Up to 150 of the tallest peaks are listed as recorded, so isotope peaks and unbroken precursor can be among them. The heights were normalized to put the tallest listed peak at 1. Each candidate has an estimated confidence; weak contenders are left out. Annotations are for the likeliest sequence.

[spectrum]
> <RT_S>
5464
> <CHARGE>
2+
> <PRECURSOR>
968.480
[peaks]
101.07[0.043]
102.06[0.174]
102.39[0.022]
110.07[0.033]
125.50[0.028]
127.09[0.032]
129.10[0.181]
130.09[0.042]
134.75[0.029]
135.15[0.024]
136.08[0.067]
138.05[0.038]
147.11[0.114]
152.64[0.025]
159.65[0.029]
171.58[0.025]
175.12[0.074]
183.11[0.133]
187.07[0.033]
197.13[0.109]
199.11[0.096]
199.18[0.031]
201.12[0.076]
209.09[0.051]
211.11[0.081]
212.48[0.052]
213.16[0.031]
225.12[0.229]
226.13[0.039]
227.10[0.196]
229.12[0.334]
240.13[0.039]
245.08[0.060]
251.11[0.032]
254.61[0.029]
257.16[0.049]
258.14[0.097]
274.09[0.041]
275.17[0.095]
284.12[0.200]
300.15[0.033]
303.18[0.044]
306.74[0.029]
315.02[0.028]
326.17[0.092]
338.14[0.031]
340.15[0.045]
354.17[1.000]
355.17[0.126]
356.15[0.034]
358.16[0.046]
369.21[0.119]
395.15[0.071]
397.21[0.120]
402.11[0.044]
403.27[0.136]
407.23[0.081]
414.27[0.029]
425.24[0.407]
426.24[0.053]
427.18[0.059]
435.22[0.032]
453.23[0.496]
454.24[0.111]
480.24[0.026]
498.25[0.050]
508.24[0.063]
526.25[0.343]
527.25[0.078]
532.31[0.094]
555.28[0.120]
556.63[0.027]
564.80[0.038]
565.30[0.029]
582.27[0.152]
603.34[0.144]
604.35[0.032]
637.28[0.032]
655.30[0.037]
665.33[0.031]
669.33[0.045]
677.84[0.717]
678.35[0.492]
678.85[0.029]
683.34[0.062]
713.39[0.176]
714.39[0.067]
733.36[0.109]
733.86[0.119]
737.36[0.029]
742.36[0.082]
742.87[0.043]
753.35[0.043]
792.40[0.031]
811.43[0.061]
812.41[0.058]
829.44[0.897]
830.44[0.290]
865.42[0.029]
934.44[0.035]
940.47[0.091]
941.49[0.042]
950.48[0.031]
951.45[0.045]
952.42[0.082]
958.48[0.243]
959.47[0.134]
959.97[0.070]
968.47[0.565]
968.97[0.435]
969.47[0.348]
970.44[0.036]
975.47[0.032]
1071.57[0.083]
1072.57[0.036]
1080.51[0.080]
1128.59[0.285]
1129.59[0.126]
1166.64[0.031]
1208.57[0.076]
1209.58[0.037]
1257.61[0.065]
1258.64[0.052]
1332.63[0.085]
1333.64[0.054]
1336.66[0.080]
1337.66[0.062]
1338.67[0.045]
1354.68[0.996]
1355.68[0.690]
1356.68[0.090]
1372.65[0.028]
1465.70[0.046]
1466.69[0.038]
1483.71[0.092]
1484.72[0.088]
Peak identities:
- 354.17: b3
- 1354.68: y12
- 829.44: y7
- 677.84: y12(2+)
- 1355.68: y12+i
- 968.47: p(2+)
- 453.23: b4
- 678.35: y12(2+)+i
- 968.97: p(2+)+i
- 425.24: a4
- 969.47: p(2+)+2i
- 526.25: int. PEGLE
- 229.12: int. EV
- 830.44: y7+i
- 1128.59: y10
- 958.48: y8
- 225.12: b2
- 284.12: int. PEG
- 227.10: int. EP
- 129.10: y1-18
- 102.06: imm E
- 582.27: b5
- 603.34: y5
- 403.27: y3
- 355.17: b3+i
- 1129.59: y10+i
- 555.28: int. PEAEK
- 397.21: int. PEGL
- 733.86: y13-17(2+)
- 147.11: y1
- 454.24: b4+i
- 197.13: a2
- 733.36: y13-18(2+)
- 258.14: y2-17
- 199.11: int. EP-28
- 275.17: y2
- 532.31: y4
- 1483.71: y13
- 326.17: a3
- 940.47: y8-18
- 1356.68: y12+2i
- 1484.72: y13+i
- 1071.57: y9
- 742.36: y13(2+)
- 211.11: int. EV-18
- 527.25: int. PEGLE+i
- 201.12: int. EV-28
- 811.43: y7-18
- 427.18: int. EPEA
- 812.41: y7-17
- 426.24: a4+i
- 209.09: int. EP-18
- 257.16: y2-18
- 358.16: int. EVE
- 1465.70: y13-18
- 669.33: y12-17(2+)
- 340.15: int. EVE-18
- 742.87: y13(2+)+i
- 101.07: imm Q
- 130.09: y1-17
- 226.13: b2+i
- 564.80: y10(2+)
- 1466.69: y13-18+i
- 1072.57: y9+i
- 356.15: int. EPE
- 300.15: int. EGL
- 187.07: int. EG
- 604.35: y5+i
- 435.22: b4-18
- 678.85: y12(2+)+2i
- 565.30: y10(2+)+i
ID: [Gln->pyro-Glu]-QLEVEPEGLEPEAEKQK [firm]
From protein: Lon protease homolog, mitochondrial (Lonp1, Q8CGK3)
Neutral mass: 1934.945 Da
Order not shown by the fragments: Q1-L2, P6-E7, P11-E12

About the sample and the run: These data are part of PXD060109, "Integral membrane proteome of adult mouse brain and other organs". Sample from Mus musculus. The sample: genotype: wild type; material: skeletal muscle; extract: integral membrane fraction (carbonate-extracted); time: adult. Digestion enzyme: trypsin.